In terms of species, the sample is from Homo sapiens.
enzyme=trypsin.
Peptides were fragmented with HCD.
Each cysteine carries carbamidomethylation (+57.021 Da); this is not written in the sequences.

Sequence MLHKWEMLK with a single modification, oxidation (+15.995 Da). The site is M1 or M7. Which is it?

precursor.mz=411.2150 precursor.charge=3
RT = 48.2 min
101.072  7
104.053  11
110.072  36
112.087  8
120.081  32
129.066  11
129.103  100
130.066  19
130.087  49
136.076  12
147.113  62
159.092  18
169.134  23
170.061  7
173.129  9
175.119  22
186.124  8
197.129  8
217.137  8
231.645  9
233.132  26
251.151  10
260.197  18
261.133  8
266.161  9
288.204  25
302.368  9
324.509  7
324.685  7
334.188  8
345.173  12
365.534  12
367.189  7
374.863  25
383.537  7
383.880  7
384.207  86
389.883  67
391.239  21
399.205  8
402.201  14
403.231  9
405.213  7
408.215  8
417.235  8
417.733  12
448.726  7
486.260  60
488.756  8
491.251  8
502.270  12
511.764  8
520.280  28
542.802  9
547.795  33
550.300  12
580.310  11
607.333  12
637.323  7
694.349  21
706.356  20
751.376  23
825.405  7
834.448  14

site: M1 | peptide: M[Oxidation]LHKWEMLK. With the modification on M1 there is a fit to y(3) at 391.239, y(7)^2 at 486.260 and y(4) at 520.280; with it on M7 there is not.

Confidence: 99%
Fragment ions: 129.103 y(1)-H2O, 389.883 precursor-CH4SO^3, 147.113 y(1), 486.260 y(7)^2, 130.087 y(1)-NH3, 110.072 immonium H, 520.280 y(4), 233.132 a(2), 391.239 y(3), 694.349 b(5)-H2O, 706.356 y(5), 159.092 immonium W, 260.197 y(2), 834.448 y(6), 417.733 y(6)^2, 345.173 y(5)-NH3^2, 502.270 y(4)-H2O, 104.053 immonium M, 542.802 y(8)^2, 197.129 b(2)-CH4SO, 334.188 b(3)-CH4SO, 405.213 precursor-H2O^3, 324.509 y(7)^3